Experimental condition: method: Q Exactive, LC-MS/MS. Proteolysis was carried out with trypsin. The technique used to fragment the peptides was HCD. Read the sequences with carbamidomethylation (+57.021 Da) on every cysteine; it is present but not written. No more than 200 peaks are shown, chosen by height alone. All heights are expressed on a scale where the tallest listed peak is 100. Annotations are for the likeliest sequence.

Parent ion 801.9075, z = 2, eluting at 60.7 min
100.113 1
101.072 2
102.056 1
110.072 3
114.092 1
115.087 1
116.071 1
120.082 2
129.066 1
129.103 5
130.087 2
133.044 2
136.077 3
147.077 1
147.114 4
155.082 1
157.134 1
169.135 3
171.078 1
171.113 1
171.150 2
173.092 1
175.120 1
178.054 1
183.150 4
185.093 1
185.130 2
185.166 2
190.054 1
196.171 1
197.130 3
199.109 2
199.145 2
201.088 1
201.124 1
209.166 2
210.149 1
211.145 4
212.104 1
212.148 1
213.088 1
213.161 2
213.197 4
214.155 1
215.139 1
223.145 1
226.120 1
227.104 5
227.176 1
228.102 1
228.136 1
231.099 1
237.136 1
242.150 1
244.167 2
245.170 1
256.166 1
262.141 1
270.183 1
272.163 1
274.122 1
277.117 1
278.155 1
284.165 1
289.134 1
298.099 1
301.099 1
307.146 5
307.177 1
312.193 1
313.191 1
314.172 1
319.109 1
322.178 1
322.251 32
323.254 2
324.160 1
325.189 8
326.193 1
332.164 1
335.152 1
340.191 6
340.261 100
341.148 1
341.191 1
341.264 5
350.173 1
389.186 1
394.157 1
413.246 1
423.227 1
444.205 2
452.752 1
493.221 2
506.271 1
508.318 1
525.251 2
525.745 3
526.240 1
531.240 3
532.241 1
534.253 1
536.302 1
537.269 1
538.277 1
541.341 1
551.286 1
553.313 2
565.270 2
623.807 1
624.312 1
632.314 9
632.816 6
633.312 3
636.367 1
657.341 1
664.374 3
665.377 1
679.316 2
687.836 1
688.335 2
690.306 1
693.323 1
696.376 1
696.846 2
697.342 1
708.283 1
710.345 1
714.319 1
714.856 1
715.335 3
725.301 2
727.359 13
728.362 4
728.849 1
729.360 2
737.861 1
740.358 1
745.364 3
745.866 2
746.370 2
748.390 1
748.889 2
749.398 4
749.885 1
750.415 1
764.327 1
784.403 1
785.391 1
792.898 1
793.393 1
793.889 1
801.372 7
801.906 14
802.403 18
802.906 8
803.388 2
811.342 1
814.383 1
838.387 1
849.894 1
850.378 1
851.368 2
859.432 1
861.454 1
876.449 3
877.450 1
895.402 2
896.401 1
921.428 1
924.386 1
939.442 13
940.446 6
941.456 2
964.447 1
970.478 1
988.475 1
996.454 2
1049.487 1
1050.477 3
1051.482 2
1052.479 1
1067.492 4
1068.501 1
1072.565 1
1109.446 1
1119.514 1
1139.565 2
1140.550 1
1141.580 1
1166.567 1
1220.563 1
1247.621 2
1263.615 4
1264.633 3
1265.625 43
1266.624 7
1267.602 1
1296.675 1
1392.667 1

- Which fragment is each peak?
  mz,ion
802.403,p²⁺ 13C
801.906,p²⁺
727.359,y6
939.442,y8
632.314,y11²⁺
802.906,p²⁺ 13C2
325.189,internal-PVQ
340.191,b3
632.816,y11²⁺ 13C
940.446,y8 13C
129.103,y1-H2O
307.146,y2
183.150,a2
211.145,b2
147.114,y1
728.362,y6 13C
1067.492,y9
1263.615,y11
664.374,b6
531.240,y4
876.449,b8
1050.477,y9-NH3
745.364,y13²⁺
525.745,y9-NH3²⁺
110.072,immonium H
633.312,y11²⁺ 13C2
101.072,immonium Q
525.251,y9-H2O²⁺
745.866,y13²⁺ 13C
444.205,y3
133.044,immonium C(cam)
1051.482,y9-NH3 13C
130.087,y1-NH3
729.360,y6 13C2
941.456,y8 13C2
746.370,y13²⁺ 13C2
688.335,y12-H2O²⁺ 13C
537.269,internal-PVQPD
1068.501,y9 13C
423.227,internal-PQ(deam)PV
877.450,b8 13C
322.178,b3-H2O
341.191,b3 13C
534.253,y9²⁺
793.393,p-NH3²⁺
551.286,internal-PQ(deam)PVQ
687.836,y12-H2O²⁺
1049.487,y9-H2O
624.312,y11-NH3²⁺ 13C
792.898,p-H2O²⁺
1392.667,y12
341.148,internal-QPD
326.193,internal-PVQ 13C
312.193,a3
665.377,b6 13C
623.807,y11-NH3²⁺
1166.567,y10
212.148,b2 13C
532.241,y4 13C
1052.479,y9-NH3 13C2
728.849,b13²⁺
793.889,p-NH3²⁺ 13C
1296.675,b12
1072.565,b10
859.432,b8-NH3
921.428,y8-H2O
538.277,internal-PVQPD 13C
289.134,y2-H2O

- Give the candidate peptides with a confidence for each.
  - LPQ(deam)PVQPDPVSHCK, probability 99%

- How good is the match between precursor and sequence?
  The error is +8.3 ppm relative to the theoretical m/z of 801.9009.

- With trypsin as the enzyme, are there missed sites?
  No missed sites.

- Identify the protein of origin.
  Integrin beta-1 (ITGB1, P05556), residues 679 to 692.

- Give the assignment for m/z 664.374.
  That peak, m/z 664.374, is b6: the first 6 residues (LPQPVQ), charge 1+.